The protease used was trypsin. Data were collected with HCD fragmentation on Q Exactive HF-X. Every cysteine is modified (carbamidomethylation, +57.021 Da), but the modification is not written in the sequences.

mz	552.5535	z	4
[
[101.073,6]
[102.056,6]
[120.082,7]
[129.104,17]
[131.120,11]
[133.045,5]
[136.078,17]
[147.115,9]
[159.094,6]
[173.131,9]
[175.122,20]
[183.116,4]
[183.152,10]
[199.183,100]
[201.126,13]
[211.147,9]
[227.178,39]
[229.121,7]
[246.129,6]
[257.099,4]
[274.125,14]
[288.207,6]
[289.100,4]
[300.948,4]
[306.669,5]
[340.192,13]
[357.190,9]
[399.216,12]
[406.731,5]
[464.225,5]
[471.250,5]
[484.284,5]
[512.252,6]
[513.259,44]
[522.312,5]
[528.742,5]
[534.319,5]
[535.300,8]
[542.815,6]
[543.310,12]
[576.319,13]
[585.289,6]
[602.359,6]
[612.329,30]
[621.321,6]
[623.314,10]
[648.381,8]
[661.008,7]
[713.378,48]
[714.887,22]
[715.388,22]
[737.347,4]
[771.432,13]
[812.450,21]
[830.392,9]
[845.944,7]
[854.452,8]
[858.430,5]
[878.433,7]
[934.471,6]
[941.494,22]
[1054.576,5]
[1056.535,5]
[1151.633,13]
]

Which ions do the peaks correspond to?
175.12: y1 +R
399.22: y3 +SH
513.26: y4 +N
612.33: y5 +V
306.67: y5++
713.38: y6 +T
357.19: y6++
812.45: y7 +V
406.73: y7++
941.49: y8 +E
471.25: y8++
1054.58: y9 +L
1151.63: y10 +P
576.32: y10++
854.45: y15++
934.47: y16++ +C
623.31: y16+++
661.01: y17+++ +L
227.18: b2 +LL
845.94: y15-NH3++
199.18: a2
173.13: internal VT-CO
183.12: internal VT-H2O
183.15: internal PL-CO
201.13: internal VT
211.15: internal PL
229.12: internal EV
246.13: internal LC-CO
274.13: internal LC
289.10: internal CQ
340.19: internal PLE
101.07: imm(Q)
102.06: imm(E)
133.05: imm(C(cam))

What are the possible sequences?
1) LLLCQDNKAPLEVTVNSHR | confident, 99%

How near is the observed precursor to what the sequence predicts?
The calculated value is m/z 552.5455, and the resulting error is +14.5 ppm.

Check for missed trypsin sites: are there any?
1, C-terminal to K8.